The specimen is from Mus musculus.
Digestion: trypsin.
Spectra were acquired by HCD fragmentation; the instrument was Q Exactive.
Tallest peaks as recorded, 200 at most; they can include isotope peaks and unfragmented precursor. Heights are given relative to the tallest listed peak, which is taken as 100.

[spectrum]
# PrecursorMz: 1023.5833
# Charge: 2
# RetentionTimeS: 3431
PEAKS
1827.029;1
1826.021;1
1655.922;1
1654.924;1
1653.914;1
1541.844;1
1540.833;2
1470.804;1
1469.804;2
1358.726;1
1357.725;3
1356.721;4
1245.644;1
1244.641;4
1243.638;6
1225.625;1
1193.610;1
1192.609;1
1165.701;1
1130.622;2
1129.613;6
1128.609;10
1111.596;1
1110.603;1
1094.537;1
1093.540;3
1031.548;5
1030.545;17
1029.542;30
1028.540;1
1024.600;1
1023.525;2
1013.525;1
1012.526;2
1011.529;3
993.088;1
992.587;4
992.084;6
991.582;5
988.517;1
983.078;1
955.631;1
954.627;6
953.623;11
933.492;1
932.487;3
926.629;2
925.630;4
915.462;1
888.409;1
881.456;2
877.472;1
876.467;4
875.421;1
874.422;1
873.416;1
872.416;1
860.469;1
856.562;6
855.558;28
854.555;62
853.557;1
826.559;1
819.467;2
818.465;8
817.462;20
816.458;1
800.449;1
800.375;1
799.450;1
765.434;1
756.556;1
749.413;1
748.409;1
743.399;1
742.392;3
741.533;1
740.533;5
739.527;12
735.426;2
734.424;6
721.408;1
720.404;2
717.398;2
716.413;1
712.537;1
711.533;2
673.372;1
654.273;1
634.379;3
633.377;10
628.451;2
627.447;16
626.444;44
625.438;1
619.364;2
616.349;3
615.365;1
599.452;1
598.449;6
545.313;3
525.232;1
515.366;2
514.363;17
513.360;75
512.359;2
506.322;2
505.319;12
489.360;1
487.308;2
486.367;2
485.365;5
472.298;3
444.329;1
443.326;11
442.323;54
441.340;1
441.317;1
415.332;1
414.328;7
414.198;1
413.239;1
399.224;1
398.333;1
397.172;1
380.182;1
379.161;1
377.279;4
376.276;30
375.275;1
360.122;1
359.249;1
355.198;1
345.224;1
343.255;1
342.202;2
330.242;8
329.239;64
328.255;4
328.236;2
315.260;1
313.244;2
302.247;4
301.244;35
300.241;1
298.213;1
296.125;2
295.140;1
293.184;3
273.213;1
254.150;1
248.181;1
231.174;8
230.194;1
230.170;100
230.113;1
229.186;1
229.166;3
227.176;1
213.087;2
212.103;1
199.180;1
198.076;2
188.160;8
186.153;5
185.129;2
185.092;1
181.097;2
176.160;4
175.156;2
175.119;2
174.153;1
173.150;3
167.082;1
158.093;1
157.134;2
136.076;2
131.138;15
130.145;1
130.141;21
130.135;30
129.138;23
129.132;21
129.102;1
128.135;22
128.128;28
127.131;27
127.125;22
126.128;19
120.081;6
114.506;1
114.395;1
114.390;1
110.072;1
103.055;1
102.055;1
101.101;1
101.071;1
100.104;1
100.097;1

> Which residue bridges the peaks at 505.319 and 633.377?
The residue matching the gap of 128.058 is glutamine (Q), residue mass 128.059.

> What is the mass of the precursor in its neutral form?
The m/z less the proton mass (1.00728), all multiplied by 2, is 2045.152 Da.

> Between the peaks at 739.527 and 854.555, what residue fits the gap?
Gap 115.028: aspartate (D), residue mass 115.027.

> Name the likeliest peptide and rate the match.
{"(tmt)-VLALLDVPDM(ox)TQEK(tmt)": "99%"}

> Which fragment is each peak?
101.07 = Imm-Q, 102.06 = Imm-E, 126.13 = reporter ion, 127.13 = reporter ion, 127.13 = reporter ion, 128.13 = reporter ion, 128.14 = reporter ion, 129.13 = reporter ion, 129.14 = reporter ion, 130.14 = reporter ion, 130.14 = reporter ion, 130.15 = reporter ion, 131.14 = reporter ion, 157.13 = LA-CO internal, 185.09 = PD-CO internal, 185.13 = LA internal, 199.18 = LL-CO internal, 212.10 = TQ-H2O internal, 213.09 = PD internal, 227.18 = LL internal, 230.11 = TQ internal, 230.17 = tag ion, 231.17 = tag ion M+1, 298.21 = LAL internal, 301.24 = a1, 302.25 = a1 M+1, 329.24 = b1, 330.24 = b1 M+1, 342.20 = LLD internal, 359.25 = y1-NH3, 360.12 = PDM(ox) internal, 376.28 = y1, 377.28 = y1 M+1, 413.24 = ALLD internal, 414.33 = a2, 415.33 = a2 M+1, 442.32 = b2, 443.33 = b2 M+1, 444.33 = b2 M+2, 485.37 = a3, 486.37 = a3 M+1, 487.31 = y2-H2O, 505.32 = y2, 506.32 = y2 M+1, 513.36 = b3, 514.36 = b3 M+1, 515.37 = b3 M+2, 598.45 = a4, 599.45 = a4 M+1, 615.37 = y3-H2O, 616.35 = y3-NH3, 626.44 = b4, 627.45 = b4 M+1, 628.45 = b4 M+2, 633.38 = y3, 634.38 = y3 M+1, 711.53 = a5, 712.54 = a5 M+1, 716.41 = y4-H2O, 717.40 = y4-NH3, 734.42 = y4, 735.43 = y4 M+1, 739.53 = b5, 740.53 = b5 M+1, 741.53 = b5 M+2, 817.46 = y5-CH4SO, 818.47 = y5-CH4SO M+1, 819.47 = y5-CH4SO M+2, 826.56 = a6, 854.56 = b6, 855.56 = b6 M+1, 856.56 = b6 M+2, 881.46 = y5, 925.63 = a7, 926.63 = a7 M+1, 932.49 = y6-CH4SO, 933.49 = y6-CH4SO M+1, 953.62 = b7, 954.63 = b7 M+1, 955.63 = b7 M+2, 991.58 = precursor-CH4SO++, 992.08 = precursor-CH4SO++ M+1, 992.59 = precursor-CH4SO++ M+2, 993.09 = precursor-CH4SO++ M+3, 1029.54 = y7-CH4SO, 1030.55 = y7-CH4SO M+1, 1031.55 = y7-CH4SO M+2, 1093.54 = y7, 1094.54 = y7 M+1, 1128.61 = y8-CH4SO, 1129.61 = y8-CH4SO M+1, 1130.62 = y8-CH4SO M+2, 1165.70 = b9, 1192.61 = y8, 1193.61 = y8 M+1, 1243.64 = y9-CH4SO, 1244.64 = y9-CH4SO M+1, 1245.64 = y9-CH4SO M+2, 1356.72 = y10-CH4SO, 1357.73 = y10-CH4SO M+1, 1358.73 = y10-CH4SO M+2, 1469.80 = y11-CH4SO, 1470.80 = y11-CH4SO M+1, 1540.83 = y12-CH4SO, 1541.84 = y12-CH4SO M+1

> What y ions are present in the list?
y1, y2, y3, y4, y5, y7 and y8.

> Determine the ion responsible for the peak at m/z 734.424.
The ion y4 gives the peak at m/z 734.424; it corresponds to the last 4 residues (TQEK), charge 1+.

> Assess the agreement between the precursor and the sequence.
The deviation from the calculated m/z of 1023.5815 is +1.8 ppm.